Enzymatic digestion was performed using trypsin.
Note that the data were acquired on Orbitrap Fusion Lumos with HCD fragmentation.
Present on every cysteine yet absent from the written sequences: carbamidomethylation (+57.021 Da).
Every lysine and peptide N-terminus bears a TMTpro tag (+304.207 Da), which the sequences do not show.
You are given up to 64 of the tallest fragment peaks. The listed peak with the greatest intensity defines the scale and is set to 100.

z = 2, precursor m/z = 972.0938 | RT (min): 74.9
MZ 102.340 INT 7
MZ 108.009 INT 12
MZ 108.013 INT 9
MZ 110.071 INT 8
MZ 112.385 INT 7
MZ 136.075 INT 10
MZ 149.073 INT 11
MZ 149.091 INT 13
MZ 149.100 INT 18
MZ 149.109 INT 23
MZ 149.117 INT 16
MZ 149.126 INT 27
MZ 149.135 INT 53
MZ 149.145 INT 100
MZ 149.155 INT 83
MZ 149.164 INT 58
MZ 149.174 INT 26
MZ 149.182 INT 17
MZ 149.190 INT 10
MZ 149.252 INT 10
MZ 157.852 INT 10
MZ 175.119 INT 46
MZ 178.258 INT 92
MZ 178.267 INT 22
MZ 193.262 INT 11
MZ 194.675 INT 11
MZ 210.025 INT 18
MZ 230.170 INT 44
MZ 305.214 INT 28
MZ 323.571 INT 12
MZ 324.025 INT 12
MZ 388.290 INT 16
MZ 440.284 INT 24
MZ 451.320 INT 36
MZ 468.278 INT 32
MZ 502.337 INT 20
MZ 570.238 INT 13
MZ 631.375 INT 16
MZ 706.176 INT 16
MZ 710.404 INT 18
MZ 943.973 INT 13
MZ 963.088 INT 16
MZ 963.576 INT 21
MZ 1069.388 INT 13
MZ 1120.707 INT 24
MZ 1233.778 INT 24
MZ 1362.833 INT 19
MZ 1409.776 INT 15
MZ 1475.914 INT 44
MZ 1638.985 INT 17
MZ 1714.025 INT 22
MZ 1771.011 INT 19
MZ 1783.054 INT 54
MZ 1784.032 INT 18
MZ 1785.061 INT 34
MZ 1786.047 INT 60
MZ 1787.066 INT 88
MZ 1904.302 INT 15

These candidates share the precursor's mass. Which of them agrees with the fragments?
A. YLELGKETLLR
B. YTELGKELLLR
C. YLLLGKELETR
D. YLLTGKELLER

Option A, YLELGKETLLR.

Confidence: 0.95
Matched peaks:
- y1+, 175.119
- y4+, 502.337
- y5+, 631.375
- y7+, 1120.707
- y8+, 1233.778
- y9+, 1362.833
- y10+, 1475.914
- b1+, 468.278
- b3+, 710.404
- b9-NH3+, 1638.985
- a1+, 440.284
- precursor-H2O++, 963.088
- precursor-NH3++, 963.576
- immonium Y, 136.075
- tag ion, 305.214